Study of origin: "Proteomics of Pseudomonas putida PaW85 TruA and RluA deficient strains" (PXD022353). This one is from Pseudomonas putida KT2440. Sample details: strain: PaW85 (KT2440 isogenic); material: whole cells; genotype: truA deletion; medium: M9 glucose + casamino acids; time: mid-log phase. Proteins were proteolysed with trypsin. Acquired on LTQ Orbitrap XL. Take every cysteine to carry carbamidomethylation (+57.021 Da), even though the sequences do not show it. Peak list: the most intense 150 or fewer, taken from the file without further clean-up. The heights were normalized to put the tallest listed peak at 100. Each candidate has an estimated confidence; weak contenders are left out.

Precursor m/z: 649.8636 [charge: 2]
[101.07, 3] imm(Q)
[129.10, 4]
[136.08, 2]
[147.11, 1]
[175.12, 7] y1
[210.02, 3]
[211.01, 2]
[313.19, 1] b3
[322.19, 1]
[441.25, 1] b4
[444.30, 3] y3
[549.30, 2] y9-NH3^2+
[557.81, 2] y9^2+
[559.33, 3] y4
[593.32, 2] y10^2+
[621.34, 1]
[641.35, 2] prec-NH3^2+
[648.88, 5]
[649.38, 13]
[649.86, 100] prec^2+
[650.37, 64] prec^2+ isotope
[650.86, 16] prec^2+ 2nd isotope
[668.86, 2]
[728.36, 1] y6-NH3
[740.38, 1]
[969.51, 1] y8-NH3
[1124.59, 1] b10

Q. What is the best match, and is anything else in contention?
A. IAQQLADDIRR
ID confidence: almost certain